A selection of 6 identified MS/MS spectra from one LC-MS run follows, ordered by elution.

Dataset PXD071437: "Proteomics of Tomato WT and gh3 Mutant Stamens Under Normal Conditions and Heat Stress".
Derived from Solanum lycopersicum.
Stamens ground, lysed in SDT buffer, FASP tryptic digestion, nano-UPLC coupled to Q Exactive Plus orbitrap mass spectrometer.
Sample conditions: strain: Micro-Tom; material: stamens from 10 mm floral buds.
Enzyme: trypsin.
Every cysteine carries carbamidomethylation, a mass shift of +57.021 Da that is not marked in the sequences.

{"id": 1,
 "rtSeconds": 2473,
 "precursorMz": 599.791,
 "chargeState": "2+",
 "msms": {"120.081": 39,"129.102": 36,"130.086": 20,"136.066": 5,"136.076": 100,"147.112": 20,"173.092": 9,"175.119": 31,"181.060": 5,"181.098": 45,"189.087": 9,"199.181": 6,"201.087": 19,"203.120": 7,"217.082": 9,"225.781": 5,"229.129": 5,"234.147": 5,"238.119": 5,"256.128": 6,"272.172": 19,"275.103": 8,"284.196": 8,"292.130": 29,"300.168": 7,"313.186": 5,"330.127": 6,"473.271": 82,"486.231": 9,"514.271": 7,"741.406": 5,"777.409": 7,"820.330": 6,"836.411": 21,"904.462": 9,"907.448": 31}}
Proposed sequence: YQAFTDPSAAK (fairly confident)
Elemental formula: C54H79N13O18; Calculated mass: 1197.5666 Da; Bonds covered: 4 of 10
Peak annotations:
- imm. F, 120.08
- y1-H2O, 129.10
- y1-NH3, 130.09
- imm. Y, 136.08
- y1, 147.11
- int TD-CO, 189.09
- int TD, 217.08
- int PSA-H2O, 238.12
- int PSA, 256.13
- b2-NH3, 275.10
- b2, 292.13
- y5, 473.27
- y8, 836.41
- y9, 907.45

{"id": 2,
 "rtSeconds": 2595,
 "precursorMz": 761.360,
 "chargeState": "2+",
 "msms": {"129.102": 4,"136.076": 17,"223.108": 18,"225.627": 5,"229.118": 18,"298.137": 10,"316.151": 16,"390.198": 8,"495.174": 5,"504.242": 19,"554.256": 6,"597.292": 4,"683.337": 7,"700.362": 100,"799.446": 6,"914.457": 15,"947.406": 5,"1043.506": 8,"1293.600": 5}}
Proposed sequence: IDSYEDVPVNNEK (confident)
Elemental formula: C65H100N16O26; Calculated mass: 1520.6995 Da; Bonds covered: 7 of 12
Peak annotations:
- y1-H2O, 129.10
- imm. Y, 136.08
- b2, 229.12
- b3-H2O, 298.14
- b3, 316.15
- y3, 390.20
- int DSYE, 495.17
- y4, 504.24
- int PVNNE, 554.26
- y6-NH3, 683.34
- y6, 700.36
- y8, 914.46
- y9, 1043.51
- y11, 1293.60

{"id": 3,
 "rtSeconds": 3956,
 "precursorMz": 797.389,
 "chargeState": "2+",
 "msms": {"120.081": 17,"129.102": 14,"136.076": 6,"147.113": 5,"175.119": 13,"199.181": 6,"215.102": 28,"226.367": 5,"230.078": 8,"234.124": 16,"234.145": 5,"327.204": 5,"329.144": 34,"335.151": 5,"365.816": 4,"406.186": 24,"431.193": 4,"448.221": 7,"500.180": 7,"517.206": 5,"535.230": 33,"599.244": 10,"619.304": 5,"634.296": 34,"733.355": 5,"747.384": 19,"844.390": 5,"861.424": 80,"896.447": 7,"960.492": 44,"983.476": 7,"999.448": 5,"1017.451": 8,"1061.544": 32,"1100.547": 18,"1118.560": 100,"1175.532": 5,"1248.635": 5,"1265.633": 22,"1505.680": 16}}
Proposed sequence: VDNFGTVNLVEACR (confident)
Elemental formula: C67H108N20O23S; Calculated mass: 1592.7617 Da; Bonds covered: 12 of 13
Peak annotations:
- imm. F, 120.08
- y1, 175.12
- b2, 215.10
- int DN, 230.08
- int VNL, 327.20
- b3, 329.14
- y2, 335.15
- y3, 406.19
- y4, 535.23
- b6, 634.30
- b7, 733.36
- y6, 747.38
- y7-NH3, 844.39
- y7, 861.42
- b9, 960.49
- y9, 1061.54
- y10-H2O, 1100.55
- y10, 1118.56
- y11, 1265.63

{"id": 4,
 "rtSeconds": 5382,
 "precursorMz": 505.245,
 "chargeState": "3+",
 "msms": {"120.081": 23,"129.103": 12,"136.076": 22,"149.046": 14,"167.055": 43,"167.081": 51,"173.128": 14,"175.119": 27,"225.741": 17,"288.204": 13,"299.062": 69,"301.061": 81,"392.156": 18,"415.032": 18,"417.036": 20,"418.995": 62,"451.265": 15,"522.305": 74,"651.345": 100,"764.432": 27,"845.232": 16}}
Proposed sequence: SDETVSMIEAYLR (confident)
Elemental formula: C64H104N16O24S; Calculated mass: 1512.7130 Da; Bonds covered: 6 of 12
Peak annotations:
- imm. Y, 136.08
- y1, 175.12
- y2, 288.20
- y3, 451.27
- y4, 522.31
- y5, 651.35
- y6, 764.43

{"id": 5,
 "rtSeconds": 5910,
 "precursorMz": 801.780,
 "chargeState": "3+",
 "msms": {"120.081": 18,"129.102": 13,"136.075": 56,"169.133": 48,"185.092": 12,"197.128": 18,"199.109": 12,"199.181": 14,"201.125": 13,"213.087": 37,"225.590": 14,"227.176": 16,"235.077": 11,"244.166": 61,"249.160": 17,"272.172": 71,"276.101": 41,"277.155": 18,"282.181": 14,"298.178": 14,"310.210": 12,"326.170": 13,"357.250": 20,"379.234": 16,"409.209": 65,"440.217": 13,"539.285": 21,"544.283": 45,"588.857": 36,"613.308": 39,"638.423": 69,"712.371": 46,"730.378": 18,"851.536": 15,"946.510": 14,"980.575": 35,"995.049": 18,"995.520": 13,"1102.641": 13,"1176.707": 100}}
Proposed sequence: M(ox)SPIVSVPDITAPVENVPAILPK (fairly confident)
Elemental formula: C109H183N25O33S; Calculated mass: 2402.3131 Da; Bonds covered: 9 of 22
Peak annotations:
- y1-H2O, 129.10
- int VP-CO, 169.13
- int SP, 185.09
- int VP, 197.13
- int IL-CO, 199.18
- int PD, 213.09
- int IL, 227.18
- b2, 235.08
- y2, 244.17
- int PAI, 282.18
- int SPI, 298.18
- int PDI, 326.17
- y3, 357.25
- int PVEN, 440.22
- int PVENV, 539.29
- b5, 544.28
- y11^2+, 588.86
- b6-H2O, 613.31
- y6, 638.42
- b7-H2O, 712.37
- b7, 730.38
- y8, 851.54
- y9, 980.58
- y11, 1176.71

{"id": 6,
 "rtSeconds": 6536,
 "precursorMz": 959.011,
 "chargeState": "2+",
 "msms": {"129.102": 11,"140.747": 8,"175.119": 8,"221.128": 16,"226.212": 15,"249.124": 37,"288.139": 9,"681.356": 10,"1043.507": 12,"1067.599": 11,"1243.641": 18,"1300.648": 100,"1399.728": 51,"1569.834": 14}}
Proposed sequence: TFVGLVGSLNFTELTYR (confident)
Elemental formula: C89H137N21O26; Calculated mass: 1916.0044 Da; Bonds covered: 8 of 16
Peak annotations:
- y1, 175.12
- a2, 221.13
- b2, 249.12
- y5, 681.36
- y8, 1043.51
- y10, 1243.64
- y11, 1300.65
- y12, 1399.73
- y14, 1569.83